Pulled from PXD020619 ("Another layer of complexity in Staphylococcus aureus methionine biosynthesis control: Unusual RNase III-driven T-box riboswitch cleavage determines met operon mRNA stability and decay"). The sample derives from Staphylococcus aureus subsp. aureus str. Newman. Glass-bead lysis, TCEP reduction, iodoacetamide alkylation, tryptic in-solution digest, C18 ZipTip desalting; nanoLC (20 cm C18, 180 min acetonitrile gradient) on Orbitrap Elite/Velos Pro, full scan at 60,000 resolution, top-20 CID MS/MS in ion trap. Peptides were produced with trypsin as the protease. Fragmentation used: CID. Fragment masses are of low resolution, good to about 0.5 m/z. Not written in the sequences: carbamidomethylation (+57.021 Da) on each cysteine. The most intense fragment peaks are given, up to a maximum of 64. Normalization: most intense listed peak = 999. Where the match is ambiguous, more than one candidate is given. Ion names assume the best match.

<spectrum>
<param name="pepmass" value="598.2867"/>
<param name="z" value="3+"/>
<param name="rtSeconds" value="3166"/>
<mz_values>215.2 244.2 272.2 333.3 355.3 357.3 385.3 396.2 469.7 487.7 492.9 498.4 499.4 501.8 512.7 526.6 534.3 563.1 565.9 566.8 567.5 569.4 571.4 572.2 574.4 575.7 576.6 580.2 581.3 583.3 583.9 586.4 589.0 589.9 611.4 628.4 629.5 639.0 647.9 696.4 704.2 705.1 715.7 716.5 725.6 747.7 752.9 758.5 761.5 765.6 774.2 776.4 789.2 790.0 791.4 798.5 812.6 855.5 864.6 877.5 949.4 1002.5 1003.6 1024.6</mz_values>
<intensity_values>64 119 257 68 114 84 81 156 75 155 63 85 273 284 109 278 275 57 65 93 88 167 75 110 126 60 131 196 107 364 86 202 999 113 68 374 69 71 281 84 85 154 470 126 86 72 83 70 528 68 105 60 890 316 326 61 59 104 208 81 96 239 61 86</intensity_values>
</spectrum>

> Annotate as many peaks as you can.
- y2, 272.2
- y3, 385.3
- y4, 499.4
- y5, 628.4
- y6, 791.4
- y6^2+, 396.2
- y8^2+, 498.4
- b3, 333.3
- b8, 798.5
- b9, 855.5
- b10, 1002.5
- b10^2+, 501.8
- b12^2+, 647.9
- b13^2+, 705.1
- b14^2+, 761.5
- y5-NH3, 611.4
- b10-H2O^2+, 492.9
- b11-H2O^2+, 574.4
- b12-H2O^2+, 639.0
- b11^2+ or b5, 583.3
- y5 13C, 629.5
- b10 13C, 1003.6

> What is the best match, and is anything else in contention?
AM[+15.9949]NHITGGGFYENIPR (99%)